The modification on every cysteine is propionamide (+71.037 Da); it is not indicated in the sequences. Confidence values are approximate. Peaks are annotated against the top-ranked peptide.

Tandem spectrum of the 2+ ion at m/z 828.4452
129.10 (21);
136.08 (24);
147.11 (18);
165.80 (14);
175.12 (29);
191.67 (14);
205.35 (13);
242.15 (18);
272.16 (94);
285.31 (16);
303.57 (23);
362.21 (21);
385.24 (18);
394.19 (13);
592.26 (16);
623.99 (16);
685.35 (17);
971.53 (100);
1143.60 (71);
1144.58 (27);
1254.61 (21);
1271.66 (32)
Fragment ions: y1 +K (147.11); y9 (971.53); y11 +GD (1143.60); y12 +Q (1271.66); b3 +TGI (272.16); b4 +L (385.24); b7 +QGD (685.35); y1-H2O (129.10); y12-NH3 (1254.61); internal LQ (242.15)
Top hit: TGILQGDPASEVEIVK (90%)
Modifications: none
Monoisotopic mass: 1654.8778 Da
Precursor error: -1.2 ppm
Share of listed intensity explained: 65%
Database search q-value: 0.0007
Source protein: Pyruvate kinase (PKLR, A0AAA9SCU3)
Residues: 164-179
Protein's organism: Bos taurus
Order not fixed by the main ion series: T1-I3, G6-D7, P8-V15

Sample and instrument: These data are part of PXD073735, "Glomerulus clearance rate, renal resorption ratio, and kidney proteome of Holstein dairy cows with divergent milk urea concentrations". The sample material stems from Bos taurus. The sample: strain: German Holstein; material: kidney cortex and medulla; medium: total mixed ration, 15% crude protein. Cleavage enzyme: trypsin. The mass spectrometer used for acquisition was Q Exactive HF.